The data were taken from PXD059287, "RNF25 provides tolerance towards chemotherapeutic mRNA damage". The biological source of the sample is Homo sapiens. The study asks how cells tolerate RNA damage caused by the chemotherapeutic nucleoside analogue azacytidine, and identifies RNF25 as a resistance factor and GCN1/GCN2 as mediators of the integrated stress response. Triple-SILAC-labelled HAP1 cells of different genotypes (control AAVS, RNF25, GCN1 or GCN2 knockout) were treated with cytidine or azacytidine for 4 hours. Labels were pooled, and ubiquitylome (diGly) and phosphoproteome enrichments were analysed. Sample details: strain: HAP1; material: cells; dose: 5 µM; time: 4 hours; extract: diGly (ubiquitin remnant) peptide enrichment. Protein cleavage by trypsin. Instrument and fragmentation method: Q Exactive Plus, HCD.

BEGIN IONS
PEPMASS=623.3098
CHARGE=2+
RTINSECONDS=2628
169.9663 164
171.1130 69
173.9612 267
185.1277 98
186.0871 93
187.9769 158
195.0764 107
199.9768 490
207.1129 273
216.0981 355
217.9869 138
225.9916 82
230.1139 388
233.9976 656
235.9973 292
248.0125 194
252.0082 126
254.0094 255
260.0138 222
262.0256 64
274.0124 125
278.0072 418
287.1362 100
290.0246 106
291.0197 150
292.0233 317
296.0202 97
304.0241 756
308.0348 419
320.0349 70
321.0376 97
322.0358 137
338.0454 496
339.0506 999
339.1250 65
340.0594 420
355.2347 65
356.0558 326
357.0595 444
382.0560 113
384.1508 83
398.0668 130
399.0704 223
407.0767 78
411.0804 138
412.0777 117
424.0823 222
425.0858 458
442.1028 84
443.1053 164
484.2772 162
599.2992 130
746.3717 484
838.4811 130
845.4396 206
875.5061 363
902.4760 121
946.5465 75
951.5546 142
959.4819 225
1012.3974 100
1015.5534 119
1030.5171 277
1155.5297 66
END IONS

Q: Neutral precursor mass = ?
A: Neutral mass: 1244.605 Da; formula: (m/z − 1.00728) × 2.

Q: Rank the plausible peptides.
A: TNANVFDEAVR[+10.0083] - 0.99

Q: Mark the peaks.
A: 185.1277 [y1], 216.0981 [b2], 287.1362 [b3], 355.2347 [y3], 384.1508 [b4-NH3], 484.2772 [y4], 599.2992 [y5], 746.3717 [y6], 845.4396 [y7], 959.4819 [y8], 1030.5171 [y9]

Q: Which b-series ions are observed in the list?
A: b2 and b3.

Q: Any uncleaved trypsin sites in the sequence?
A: No missed cleavages.

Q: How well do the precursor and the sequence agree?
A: +2.1 ppm, based on a calculated m/z of 623.3085.

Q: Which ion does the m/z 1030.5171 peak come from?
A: m/z: 1030.5171 | Ion: y9 | Description: the last 9 residues (ANVFDEAVR), charge 1+